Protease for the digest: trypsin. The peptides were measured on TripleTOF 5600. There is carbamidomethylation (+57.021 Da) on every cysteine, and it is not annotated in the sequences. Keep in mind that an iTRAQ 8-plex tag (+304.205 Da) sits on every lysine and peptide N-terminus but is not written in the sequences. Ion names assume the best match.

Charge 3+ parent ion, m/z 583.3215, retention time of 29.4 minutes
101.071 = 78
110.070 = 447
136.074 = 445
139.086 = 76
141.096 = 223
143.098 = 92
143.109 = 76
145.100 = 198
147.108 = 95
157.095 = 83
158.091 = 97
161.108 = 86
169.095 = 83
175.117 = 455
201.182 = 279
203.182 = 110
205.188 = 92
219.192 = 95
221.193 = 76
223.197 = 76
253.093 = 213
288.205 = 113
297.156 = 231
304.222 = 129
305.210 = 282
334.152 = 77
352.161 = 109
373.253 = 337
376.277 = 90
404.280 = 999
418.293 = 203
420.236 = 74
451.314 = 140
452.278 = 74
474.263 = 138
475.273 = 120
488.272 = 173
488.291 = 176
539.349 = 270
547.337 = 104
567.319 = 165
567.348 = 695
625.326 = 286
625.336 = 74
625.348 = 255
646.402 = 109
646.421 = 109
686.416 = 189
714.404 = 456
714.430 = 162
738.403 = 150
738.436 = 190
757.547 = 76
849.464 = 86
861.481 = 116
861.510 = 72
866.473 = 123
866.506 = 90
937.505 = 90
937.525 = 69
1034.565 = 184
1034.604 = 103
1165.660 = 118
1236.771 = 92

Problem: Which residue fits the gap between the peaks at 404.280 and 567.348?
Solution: The spacing comes out at 163.068. That corresponds to tyrosine (Y), residue mass 163.063.

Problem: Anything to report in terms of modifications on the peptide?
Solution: No reportable modification.

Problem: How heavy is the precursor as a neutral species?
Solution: It comes to 1746.943 Da, via (m/z − 1.00728) × 3.

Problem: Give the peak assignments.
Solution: 404.280 b1 | 567.348 b2 | 714.404 b3 | 175.117 y1 | 110.070 immonium H | 136.074 immonium Y | 373.253 y3 | 305.210 intact tag | 539.349 a2 | 297.156 PAQ internal | 253.093 HD internal | 738.436 y6 | 686.416 a3 | 1034.565 y9 | 488.291 y4 | 866.473 y7 | 352.161 HDV internal | 158.091 y1-NH3 | 376.277 a1 | 849.464 y7-NH3 | 169.095 PA internal | 101.071 immonium Q | 625.336 y5 | 937.525 y8

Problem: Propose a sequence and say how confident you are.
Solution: VYFPAQIHDVVR [0.90]

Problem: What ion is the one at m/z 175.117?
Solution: The ion y1 accounts for m/z 175.117: the last residue (R), charge 1+.

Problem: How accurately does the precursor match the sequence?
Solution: The error is -17.0 ppm, given a calculated m/z of 583.3314.

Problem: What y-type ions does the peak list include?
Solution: y1, y3, y4, y5, y6, y7, y8 and y9.